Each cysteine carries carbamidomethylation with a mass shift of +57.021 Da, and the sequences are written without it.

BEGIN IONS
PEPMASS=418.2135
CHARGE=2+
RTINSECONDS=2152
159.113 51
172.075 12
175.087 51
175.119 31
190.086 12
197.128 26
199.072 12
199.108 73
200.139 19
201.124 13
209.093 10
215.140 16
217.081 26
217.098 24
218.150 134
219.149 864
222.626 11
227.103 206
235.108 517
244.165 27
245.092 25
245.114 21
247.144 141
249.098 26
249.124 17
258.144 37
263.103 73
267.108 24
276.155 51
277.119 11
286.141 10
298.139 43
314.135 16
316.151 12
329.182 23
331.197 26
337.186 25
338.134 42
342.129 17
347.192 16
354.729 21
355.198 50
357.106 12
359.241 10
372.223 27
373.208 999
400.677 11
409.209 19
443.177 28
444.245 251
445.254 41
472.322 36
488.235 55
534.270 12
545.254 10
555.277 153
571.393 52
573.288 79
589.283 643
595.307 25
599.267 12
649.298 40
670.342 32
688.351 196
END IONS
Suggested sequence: FVTDPEK, probability 99%
Elemental formula: C38H58N8O13
Calculated monoisotopic mass: 834.4123 Da
Precursor mass error: +0.1 ppm
Backbone bonds with an ion: 5 of 6
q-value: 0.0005
Protein: Chaperonin GroEL (groEL, O67943)
Residues: 204-210
Protein's organism: Aquifex aeolicus
Order taken from the database: E6-K7
Fragment ions: 276.155 -> y2+ +EK; 373.208 -> y3+ +P; 488.235 -> y4+ +D; 589.283 -> y5+ +T; 688.351 -> y6+ +V; 247.144 -> b2+ +FV; 258.144 -> y2-H2O+; 355.198 -> y3-H2O+; 286.141 -> y5-H2O++; 670.342 -> y6-H2O+; 219.149 -> a2+; 409.209 -> precursor-H2O++; 199.072 -> int(TD-H2O); 199.108 -> int(PE-CO); 201.124 -> int(VT); 209.093 -> int(PE-H2O); 217.081 -> int(TD); 227.103 -> int(PE); 298.139 -> int(VTD-H2O); 314.135 -> int(TDP); 316.151 -> int(VTD); 342.129 -> int(DPE); 443.177 -> int(TDPE)

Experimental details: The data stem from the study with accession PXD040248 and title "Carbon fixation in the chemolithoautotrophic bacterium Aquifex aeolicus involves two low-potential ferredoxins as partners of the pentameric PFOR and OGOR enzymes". The sample was obtained from Aquifex aeolicus. Recorded for this sample: strain: VF5; material: cells; medium: SME mineral medium with thiosulfate under H2/CO2; time: late exponential phase; extract: total protein extract (5% SDS), S-Trap digestion. The enzyme used for digestion was trypsin. Instrument: Q Exactive; fragmentation: HCD.